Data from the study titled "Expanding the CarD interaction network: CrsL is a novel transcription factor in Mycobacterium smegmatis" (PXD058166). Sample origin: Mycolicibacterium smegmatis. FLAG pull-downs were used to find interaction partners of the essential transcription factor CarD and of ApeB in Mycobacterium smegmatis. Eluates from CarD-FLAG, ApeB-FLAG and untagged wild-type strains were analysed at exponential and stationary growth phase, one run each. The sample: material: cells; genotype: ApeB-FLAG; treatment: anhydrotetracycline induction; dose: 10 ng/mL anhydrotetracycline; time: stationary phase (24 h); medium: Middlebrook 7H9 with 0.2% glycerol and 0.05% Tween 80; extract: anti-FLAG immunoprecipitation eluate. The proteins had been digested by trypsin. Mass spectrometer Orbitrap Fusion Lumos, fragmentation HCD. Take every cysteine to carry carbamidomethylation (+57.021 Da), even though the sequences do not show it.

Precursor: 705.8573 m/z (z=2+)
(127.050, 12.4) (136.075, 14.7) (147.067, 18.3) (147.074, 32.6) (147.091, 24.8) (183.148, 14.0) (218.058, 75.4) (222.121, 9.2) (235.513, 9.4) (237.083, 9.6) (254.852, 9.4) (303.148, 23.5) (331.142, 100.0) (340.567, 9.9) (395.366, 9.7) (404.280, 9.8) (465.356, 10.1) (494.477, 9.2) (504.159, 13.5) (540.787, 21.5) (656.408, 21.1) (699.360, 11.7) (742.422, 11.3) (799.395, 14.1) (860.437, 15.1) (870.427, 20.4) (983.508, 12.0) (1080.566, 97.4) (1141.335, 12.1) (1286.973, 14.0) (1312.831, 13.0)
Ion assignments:
799.395 y7+
870.427 y8+
983.508 y9+
1080.566 y10+
540.787 y10++
218.058 b2+
331.142 b3+
303.148 a3+
136.075 Imm-Y
Sequences that fit:
1) CGLPLATYFSGPK | high
Mods: only the fixed ones; Elemental formula: C65H99N15O18S; Monoisotopic mass: 1409.7013 Da; Intensity explained: 56%; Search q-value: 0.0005; Source protein: Glycerol kinase (glpK, A0R726); Taxon: Mycolicibacterium smegmatis; Order taken from the database: C1-G2, T7-K13